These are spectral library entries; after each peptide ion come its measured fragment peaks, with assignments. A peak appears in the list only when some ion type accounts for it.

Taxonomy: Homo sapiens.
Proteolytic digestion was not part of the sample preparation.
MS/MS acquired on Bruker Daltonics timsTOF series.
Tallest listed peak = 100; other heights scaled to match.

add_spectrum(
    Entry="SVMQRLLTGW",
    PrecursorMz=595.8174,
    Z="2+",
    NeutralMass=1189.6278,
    peaks={1004.530: (100.0, "y8"), 828.471: (66.5, "b7"), 929.520: (46.7, "b8"), 986.539: (46.0, "b9"), 873.488: (41.3, "y7"), 745.429: (23.4, "y6"), 715.387: (23.1, "b6"), 363.162: (11.6, "y3"), 602.304: (11.2, "b5"), 901.521: (8.9, "a8"), 911.507: (8.1, "b8-H2O"), 687.393: (7.3, "a6"), 958.541: (3.9, "a9"), 476.245: (1.9, "y4"), 589.330: (1.9, "y5"), 416.203: (1.6, "int. MQR"), 529.285: (1.6, "int. MQRL"), 244.105: (1.4, "y2-H2O"), 571.324: (1.3, "y5-H2O"), 574.305: (1.2, "a5"), 318.143: (1.1, "b3"), 543.297: (1.0, "y9-H2O++"), 260.102: (1.0, "int. MQ")}
)
Confidence: almost certain, 99%

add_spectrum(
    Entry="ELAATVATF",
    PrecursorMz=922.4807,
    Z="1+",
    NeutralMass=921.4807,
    peaks={567.311: (100.0, "b6-H2O"), 468.243: (83.2, "b5-H2O"), 469.252: (53.5, "b5-H2O 13C"), 757.388: (42.3, "b8"), 585.319: (40.5, "b6"), 486.247: (37.9, "b5"), 904.435: (35.4, "p-H2O"), 272.155: (34.4, "int. ATV"), 314.164: (34.1, "b3"), 638.349: (23.7, "b7-H2O"), 385.203: (22.2, "b4"), 357.211: (19.4, "a4"), 538.277: (15.2, "y5")}
)
Confidence: almost certain, 99%

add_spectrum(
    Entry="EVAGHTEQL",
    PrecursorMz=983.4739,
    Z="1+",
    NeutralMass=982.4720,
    peaks={965.461: (100.0, "p-H2O"), 852.378: (38.7, "b8"), 724.320: (35.5, "b7"), 755.365: (30.5, "y7"), 595.278: (29.8, "b6"), 494.228: (29.7, "b5"), 684.329: (17.7, "y6"), 834.371: (14.3, "b8-H2O"), 627.309: (12.5, "y5"), 577.270: (12.5, "b6-H2O"), 706.314: (12.2, "b7-H2O"), 853.394: (12.1, "b8 13C"), 466.234: (10.6, "a5"), 476.221: (7.9, "b5-H2O"), 824.383: (7.8, "a8"), 737.343: (6.6, "y7-H2O"), 696.323: (6.0, "a7"), 567.285: (6.0, "a6"), 609.295: (4.6, "y5-H2O"), 666.301: (4.0, "y6-H2O"), 425.177: (2.9, "int. GHTE"), 685.323: (2.6, "y6 13C"), 490.234: (2.4, "y4"), 738.336: (1.6, "y7-NH3")}
)
Confidence: almost certain, 99%

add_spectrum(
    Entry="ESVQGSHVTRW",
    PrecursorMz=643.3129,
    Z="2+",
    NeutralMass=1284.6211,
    peaks={1285.619: (100.0, "p"), 970.479: (16.9, "y8"), 842.423: (11.2, "y7"), 953.451: (7.5, "y8-NH3"), 824.383: (7.3, "b8"), 1081.535: (4.5, "b10"), 561.305: (4.2, "y4"), 785.404: (3.5, "y6"), 767.383: (3.3, "y6-H2O"), 476.738: (3.2, "y8-H2O++"), 707.298: (2.7, "b7-H2O"), 462.236: (2.6, "y3"), 535.266: (2.3, "y9++"), 1156.587: (1.9, "y10"), 444.208: (1.6, "b4"), 384.194: (1.5, "y6-H2O++"), 532.263: (1.4, "b10-H2O++"), 361.198: (1.2, "y2"), 484.198: (1.0, "b5-NH3"), 634.809: (1.0, "p-NH3++")}
)
Confidence: almost certain, 99%